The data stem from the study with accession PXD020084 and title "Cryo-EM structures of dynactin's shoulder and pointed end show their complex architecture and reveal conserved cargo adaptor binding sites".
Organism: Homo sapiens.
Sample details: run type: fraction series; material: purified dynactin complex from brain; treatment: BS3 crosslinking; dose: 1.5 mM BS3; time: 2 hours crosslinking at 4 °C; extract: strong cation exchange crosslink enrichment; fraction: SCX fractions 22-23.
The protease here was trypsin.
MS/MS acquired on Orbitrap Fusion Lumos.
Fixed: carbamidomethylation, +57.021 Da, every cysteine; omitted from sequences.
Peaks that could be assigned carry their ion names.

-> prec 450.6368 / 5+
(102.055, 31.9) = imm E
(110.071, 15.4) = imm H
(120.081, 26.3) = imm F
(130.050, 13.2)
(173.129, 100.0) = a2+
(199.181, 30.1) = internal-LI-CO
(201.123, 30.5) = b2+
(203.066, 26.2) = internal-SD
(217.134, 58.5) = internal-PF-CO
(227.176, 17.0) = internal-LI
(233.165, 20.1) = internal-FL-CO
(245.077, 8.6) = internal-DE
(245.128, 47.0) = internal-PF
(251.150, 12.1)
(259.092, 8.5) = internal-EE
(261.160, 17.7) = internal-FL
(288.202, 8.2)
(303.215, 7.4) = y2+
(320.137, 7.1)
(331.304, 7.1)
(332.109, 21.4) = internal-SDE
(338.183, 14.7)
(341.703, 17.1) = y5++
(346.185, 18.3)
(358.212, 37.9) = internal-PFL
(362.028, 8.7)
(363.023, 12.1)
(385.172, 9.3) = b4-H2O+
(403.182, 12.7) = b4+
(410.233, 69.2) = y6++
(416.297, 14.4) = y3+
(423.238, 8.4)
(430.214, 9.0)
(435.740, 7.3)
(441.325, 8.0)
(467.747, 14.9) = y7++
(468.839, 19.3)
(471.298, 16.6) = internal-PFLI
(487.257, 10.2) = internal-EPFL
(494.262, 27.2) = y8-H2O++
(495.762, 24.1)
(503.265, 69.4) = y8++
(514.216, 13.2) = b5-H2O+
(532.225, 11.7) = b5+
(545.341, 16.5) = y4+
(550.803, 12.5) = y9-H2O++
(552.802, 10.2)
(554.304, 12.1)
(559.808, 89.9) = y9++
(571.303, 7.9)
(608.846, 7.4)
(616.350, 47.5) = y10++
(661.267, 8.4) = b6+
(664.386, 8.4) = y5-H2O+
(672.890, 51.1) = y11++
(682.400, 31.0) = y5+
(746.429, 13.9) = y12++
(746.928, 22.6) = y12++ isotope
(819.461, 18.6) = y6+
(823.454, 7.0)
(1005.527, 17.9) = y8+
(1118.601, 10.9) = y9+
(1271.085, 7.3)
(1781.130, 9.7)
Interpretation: SLSDEEPFLILADHHEIRK
Certainty: 99%
Modified residues: none
Calculated mass: 2248.1488 Da
Share of listed intensity explained: 83%
Bonds covered: 15 of 18
From protein: Low-density lipoprotein receptor-related protein 1B (LRP1B, Q9NZR2)
Neutral mass: 2248.148 Da